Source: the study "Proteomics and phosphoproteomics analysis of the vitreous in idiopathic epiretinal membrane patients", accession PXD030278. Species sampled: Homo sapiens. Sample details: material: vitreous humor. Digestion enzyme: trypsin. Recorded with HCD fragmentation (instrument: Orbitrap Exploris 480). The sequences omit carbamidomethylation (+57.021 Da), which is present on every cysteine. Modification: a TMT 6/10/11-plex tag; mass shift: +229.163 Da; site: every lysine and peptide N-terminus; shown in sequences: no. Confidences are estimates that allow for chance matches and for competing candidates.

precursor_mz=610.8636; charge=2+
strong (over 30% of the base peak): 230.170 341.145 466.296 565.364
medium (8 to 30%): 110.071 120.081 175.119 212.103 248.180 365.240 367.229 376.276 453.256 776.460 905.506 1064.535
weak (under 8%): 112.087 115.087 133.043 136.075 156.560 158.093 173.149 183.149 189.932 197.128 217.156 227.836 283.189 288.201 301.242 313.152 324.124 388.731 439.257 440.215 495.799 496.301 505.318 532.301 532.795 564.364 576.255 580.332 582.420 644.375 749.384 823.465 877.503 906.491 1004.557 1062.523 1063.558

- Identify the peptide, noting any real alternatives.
  HVVPNEVVV
Probability correct: 95%

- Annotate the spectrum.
  110.071 is immonium H, 197.128 is int. VP, 212.103 is int. PN, 217.156 is y(2), 230.170 is tag ion, 341.145 is int. PNE, 367.229 is b(1), 388.731 is b(5)(2+), 440.215 is int. VPNE, 453.256 is b(6)(2+), 466.296 is b(2), 565.364 is b(3), 776.460 is b(5), 877.503 is a(6), 905.506 is b(6), 1004.557 is b(7)

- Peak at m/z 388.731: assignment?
  Identity of m/z 388.731: b(5)(2+) - the first 5 residues (HVVPN), charge 2+.

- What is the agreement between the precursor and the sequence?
  Referenced to the computed m/z of 610.8637, the error is -0.1 ppm.